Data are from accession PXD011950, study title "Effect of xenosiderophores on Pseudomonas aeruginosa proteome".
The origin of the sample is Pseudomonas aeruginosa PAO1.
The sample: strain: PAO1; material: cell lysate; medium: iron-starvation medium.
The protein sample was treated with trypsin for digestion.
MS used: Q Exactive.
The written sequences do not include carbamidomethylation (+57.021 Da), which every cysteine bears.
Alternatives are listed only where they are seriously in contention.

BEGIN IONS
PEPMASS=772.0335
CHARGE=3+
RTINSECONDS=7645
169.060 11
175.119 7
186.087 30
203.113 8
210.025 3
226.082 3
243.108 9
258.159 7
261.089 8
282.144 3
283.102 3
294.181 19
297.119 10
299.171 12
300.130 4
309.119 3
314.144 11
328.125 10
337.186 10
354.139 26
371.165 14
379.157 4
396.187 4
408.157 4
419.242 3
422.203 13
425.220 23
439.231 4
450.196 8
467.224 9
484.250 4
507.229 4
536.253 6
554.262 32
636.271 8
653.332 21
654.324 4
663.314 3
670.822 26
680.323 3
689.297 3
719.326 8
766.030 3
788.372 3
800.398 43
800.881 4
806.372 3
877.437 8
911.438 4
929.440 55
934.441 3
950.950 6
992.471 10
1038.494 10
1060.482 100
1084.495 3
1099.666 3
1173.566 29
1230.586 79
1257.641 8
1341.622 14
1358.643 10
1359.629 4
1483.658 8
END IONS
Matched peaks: 175.119 -> y1, 419.242 -> y3, 663.314 -> y5, 877.437 -> y7, 439.231 -> y7^2, 992.471 -> y8, 1230.586 -> y10, 1359.629 -> y11, 680.323 -> y11^2, 800.881 -> y14^2, 950.950 -> y16^2, 1084.495 -> b11, 719.326 -> b14^2, 1341.622 -> y11-H2O, 169.060 -> b2-H2O, 226.082 -> b3-H2O, 283.102 -> b4-H2O, 396.187 -> b5-H2O, 766.030 -> parent-H2O^3, 354.139 -> int. THD, 467.224 -> int. HDTI
First choice: ADGGIYHAGIETHDTIEDMLR (90%)
Modifications: none
Mass error: +3.9 ppm
Bonds covered: 9 of 20
Protein match: Biosynthetic arginine decarboxylase (speA, Q9HUX1)
Protein's organism: Pseudomonas aeruginosa
Measured neutral mass: 2313.079 Da
Another precursor seems to contribute: ANQGLMEFVEMFK (2+), giving 186.087 -> b2, 294.181 -> y2, 314.144 -> b3, 371.165 -> b4, 425.220 -> y3, 484.250 -> b5, 554.262 -> y4, 653.332 -> y5, 800.398 -> y6, 929.440 -> y7, 1060.482 -> y8, 1173.566 -> y9, 1358.643 -> y11